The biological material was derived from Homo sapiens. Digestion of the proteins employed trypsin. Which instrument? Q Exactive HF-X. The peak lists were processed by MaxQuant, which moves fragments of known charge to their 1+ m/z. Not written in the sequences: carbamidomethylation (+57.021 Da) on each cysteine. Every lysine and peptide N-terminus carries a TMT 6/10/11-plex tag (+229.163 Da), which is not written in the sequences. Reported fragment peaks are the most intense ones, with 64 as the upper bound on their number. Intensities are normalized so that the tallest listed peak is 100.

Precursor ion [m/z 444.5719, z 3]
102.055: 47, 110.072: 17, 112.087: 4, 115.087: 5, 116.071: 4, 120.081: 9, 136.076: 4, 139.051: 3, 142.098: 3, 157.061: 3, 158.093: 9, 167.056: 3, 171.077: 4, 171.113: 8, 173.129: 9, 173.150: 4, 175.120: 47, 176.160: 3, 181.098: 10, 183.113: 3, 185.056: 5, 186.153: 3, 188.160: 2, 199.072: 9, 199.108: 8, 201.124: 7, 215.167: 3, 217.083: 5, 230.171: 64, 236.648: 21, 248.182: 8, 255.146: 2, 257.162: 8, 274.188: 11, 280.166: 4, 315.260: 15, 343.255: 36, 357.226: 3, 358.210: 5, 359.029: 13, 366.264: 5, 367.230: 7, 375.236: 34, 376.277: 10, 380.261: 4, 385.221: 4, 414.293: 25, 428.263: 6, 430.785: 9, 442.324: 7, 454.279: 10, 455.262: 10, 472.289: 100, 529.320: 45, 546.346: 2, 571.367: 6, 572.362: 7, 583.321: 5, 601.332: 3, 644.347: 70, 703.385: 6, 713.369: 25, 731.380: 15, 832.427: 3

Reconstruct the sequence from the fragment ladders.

A precursor at m/z 444.5719 with charge 3+ means a neutral mass of 1330.694 Da.

Reading the y ions from the C-terminus, with water plus a proton (19.018) as the start:
y1 175.120: +156.102 = R
y2 274.188: +99.068 = V
y3 375.236: +101.048 = T
y4 472.289: +97.053 = P
y5 601.332: +129.043 = E
Gap between the last y ion and the whole peptide (MH+): 730.37 = an unresolved gap

The b series is read from the N-terminus and starts from a proton (1.007):
b1 343.255: +342.248 = L/I with the terminal +229.16
b2 414.293: +71.038 = A
b3 529.320: +115.027 = D
b4 644.347: +115.027 = D
b5 731.380: +87.033 = S

LADDSEPTVR matches; calculated mass 1330.693 Da. Note that the steps do not separate L from I.

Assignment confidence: near certain, 99%
Labelled peaks: y4 = 472.289; b4 = 644.347; cleaved tag = 230.171; imm. E = 102.055; y1 = 175.120; b3 = 529.320; b1 = 343.255; y3 = 375.236; b5-H2O = 713.369; b2 = 414.293; y4++ = 236.648; a1 = 315.260; b5 = 731.380; y2 = 274.188; int(PT-H2O) = 181.098; y4-NH3 = 455.262; y4-H2O = 454.279; int(TV-CO) = 173.129; y1-NH3 = 158.093; int(SE-H2O) = 199.072; int(PT) = 199.108; int(PT-CO) = 171.113; y2-NH3 = 257.162; int(TV) = 201.124; a5 = 703.385; y5-H2O = 583.321; y3-NH3 = 358.210; int(SE) = 217.083; imm. R-NH3 = 112.087; y3-H2O = 357.226; y5 = 601.332; int(TV-H2O) = 183.113